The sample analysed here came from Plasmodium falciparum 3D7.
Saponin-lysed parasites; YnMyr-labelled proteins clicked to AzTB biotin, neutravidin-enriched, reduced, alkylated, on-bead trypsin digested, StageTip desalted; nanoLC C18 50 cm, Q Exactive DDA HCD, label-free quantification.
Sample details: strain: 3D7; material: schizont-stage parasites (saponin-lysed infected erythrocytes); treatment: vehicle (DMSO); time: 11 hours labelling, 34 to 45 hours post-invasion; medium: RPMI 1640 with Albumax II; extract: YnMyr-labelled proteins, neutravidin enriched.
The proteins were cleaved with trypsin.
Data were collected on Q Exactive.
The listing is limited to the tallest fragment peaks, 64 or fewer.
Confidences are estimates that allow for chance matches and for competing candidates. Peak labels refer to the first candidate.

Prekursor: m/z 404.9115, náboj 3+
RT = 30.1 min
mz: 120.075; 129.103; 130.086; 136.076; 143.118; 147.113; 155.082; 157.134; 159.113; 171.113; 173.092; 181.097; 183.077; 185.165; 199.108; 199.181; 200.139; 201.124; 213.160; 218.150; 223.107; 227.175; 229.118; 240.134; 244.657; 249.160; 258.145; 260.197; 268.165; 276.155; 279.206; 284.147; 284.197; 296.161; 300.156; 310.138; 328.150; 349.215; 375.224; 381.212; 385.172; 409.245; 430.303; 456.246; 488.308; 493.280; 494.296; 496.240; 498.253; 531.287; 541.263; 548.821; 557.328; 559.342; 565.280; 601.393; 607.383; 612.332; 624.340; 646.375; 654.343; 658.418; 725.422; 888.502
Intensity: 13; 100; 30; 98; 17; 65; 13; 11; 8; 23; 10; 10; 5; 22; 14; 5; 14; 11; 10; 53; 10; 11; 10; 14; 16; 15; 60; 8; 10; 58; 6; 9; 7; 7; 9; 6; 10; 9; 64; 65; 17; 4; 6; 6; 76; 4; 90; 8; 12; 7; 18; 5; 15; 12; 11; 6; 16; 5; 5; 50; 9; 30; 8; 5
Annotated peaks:
| m/z | ion |
|---|---|
| 147.113 | y1 +K |
| 276.155 | y2 +E |
| 375.224 | y3 +V |
| 488.308 | y4 +L |
| 244.657 | y4++ |
| 601.393 | y5 +L |
| 658.418 | y6 +G |
| 888.502 | y8 +TE |
| 493.280 | y9++ +P |
| 557.328 | y10++ +K |
| 612.332 | b6 |
| 725.422 | b7 +L |
| 129.103 | y1-H2O |
| 130.086 | y1-NH3 |
| 258.145 | y2-H2O |
| 548.821 | y10-NH3++ |
| 409.245 | b4-NH3 |
| 284.197 | int. GLL |
| 300.156 | int. EGL |
| 310.138 | int. PTE-H2O |
| 328.150 | int. PTE |
| 385.172 | int. PTEG |
| 456.246 | int. KPTE |
| 498.253 | int. PTEGL |
Shortlist:
#1 VKPTEGLLVEK - very high, 99%
Modifications: none; Elemental formula: C55H97N13O17; Theoretical neutral mass: 1211.7125 Da; Precursor mass error: +0.1 ppm; Share of listed intensity explained: 45%; Bonds covered: 9 of 10; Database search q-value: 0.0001; Source protein: ADP-ribosylation factor, putative (PF3D7_0920500, Q8I2U8); Residues: 50-60; Species: Plasmodium falciparum; Neutral mass: 1211.713 Da